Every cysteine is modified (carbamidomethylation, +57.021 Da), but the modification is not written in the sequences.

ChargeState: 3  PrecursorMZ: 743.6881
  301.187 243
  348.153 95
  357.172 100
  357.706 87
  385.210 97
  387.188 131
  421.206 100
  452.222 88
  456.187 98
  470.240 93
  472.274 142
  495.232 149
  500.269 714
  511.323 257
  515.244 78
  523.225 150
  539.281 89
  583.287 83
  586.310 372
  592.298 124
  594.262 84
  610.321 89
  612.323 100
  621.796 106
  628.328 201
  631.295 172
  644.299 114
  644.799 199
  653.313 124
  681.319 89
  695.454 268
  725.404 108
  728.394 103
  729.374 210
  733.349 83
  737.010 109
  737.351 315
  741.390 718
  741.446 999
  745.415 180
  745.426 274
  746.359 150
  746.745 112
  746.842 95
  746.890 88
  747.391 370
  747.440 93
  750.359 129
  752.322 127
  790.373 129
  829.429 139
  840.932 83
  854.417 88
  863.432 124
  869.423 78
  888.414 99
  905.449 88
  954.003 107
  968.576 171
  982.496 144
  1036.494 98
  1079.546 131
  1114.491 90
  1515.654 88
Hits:
* GVDNHNLMYADGLDKPQWR - 85%
Precursor mass error: -0.4 ppm | Share of listed intensity explained: 18% | Backbone bonds with an ion: 7 of 18 | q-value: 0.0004 | Precursor neutral mass: 2228.042 Da | Order not shown by the fragments: G1-D3, N4-H5, N6-L7, M8-D11, G12-L13, P16-R19
Annotation: 357.71 -> y5++, 495.23 -> a5, 500.27 -> y8++, 523.23 -> b5, 586.31 -> y4, 653.31 -> y16+++, 750.36 -> b7, 829.43 -> y6, 1515.65 -> b14

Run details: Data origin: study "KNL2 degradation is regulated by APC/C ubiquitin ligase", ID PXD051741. The origin of the sample is Arabidopsis thaliana. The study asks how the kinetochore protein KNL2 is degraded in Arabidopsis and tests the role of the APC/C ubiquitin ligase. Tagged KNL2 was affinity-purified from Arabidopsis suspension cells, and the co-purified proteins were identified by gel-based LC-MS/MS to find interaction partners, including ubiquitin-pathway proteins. The sample: extract: IgG bead affinity purification, in-gel tryptic digest. Proteolysis: trypsin. Acquisition instrument: maXis.